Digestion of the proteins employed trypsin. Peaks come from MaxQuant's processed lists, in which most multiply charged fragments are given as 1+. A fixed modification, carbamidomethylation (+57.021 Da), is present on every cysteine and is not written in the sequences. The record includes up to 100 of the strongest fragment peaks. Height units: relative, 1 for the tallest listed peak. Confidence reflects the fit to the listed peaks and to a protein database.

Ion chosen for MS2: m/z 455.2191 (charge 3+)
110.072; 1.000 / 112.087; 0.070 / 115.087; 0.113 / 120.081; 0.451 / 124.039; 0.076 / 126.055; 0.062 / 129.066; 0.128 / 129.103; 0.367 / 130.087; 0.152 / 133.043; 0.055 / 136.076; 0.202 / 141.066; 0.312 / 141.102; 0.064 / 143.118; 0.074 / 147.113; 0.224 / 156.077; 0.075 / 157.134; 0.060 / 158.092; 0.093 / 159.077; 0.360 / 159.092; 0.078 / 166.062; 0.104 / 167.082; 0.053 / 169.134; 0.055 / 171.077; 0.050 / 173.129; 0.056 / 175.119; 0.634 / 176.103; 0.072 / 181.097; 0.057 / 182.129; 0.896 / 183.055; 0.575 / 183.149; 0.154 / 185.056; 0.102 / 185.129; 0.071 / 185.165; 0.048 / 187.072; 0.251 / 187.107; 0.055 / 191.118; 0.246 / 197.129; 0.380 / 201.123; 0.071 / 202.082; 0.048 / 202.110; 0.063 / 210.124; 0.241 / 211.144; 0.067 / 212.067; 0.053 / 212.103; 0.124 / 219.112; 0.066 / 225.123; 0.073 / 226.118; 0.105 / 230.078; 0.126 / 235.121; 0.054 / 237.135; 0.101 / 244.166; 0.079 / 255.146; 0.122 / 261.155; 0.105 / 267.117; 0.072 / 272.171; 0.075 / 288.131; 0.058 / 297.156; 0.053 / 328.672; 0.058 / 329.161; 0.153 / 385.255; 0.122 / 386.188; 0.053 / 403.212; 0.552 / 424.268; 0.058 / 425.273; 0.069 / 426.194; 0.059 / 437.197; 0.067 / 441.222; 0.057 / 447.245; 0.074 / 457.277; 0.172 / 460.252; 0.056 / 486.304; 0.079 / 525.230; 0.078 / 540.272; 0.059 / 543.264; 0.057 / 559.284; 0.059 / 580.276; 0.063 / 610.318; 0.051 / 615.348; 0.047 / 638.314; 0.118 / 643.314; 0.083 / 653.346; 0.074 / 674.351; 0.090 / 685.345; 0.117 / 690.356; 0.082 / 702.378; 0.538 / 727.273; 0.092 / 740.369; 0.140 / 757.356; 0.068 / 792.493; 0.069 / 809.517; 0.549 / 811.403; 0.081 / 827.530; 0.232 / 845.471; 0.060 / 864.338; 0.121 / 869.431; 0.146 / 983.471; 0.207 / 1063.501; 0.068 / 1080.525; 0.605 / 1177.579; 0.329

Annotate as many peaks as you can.
110.072 [Imm-H], 112.087 [Imm-R-NH3], 158.092 [y1-NH3], 159.077 [a2], 175.119 [y1], 187.072 [b2], 202.110 [y3²⁺], 386.188 [y3-NH3], 403.212 [y3], 525.230 [internal-PPNSE], 540.272 [y4], 638.314 [internal-PPNSEL], 869.431 [y7], 983.471 [y8], 1063.501 [y9-NH3], 1080.525 [y9], 1177.579 [y10]

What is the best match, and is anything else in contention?
GEPPNSELHPMR
Certainty: very high

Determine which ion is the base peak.
m/z 110.072 is Imm-H: the immonium ion of histidine.

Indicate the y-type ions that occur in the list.
y1, y3, y4, y7, y8, y9 and y10.

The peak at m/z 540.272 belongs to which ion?
Identity of m/z 540.272: y4 - the last 4 residues (HPMR), charge 1+.